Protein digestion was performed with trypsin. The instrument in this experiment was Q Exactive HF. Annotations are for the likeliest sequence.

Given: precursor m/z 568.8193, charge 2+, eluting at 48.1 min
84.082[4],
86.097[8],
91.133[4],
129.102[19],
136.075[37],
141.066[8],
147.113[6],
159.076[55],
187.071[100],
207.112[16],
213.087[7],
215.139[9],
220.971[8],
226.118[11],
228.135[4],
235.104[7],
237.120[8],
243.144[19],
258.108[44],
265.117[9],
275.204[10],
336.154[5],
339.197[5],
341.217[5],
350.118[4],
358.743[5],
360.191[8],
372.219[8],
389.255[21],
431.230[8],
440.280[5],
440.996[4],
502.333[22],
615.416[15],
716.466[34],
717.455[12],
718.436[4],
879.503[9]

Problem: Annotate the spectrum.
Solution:
b2+	187.071
a2+	159.076
b3+	258.108
Imm-Y	136.075
y6+	716.466
y4+	502.333
int. NK	243.144
y1-H2O+	129.102
y5+	615.416
y2+	275.204
int. YT	265.117
int. TI	215.139
Imm-L/I	86.097
y1+	147.113
int. IIN	341.217
int. AYT	336.154
Imm-K-NH3	84.082
int. IN	228.135

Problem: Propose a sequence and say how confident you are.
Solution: DAAYTIINKK
Match probability: 99%

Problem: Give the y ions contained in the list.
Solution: y1, y2, y4, y5 and y6.

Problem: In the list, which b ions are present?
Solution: b2 and b3.

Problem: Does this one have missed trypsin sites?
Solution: The enzyme failed to cut after K9, giving a count of 1.

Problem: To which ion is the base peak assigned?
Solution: You are looking at b2+ at m/z 187.071, which corresponds to the first 2 residues (DA), charge 1+.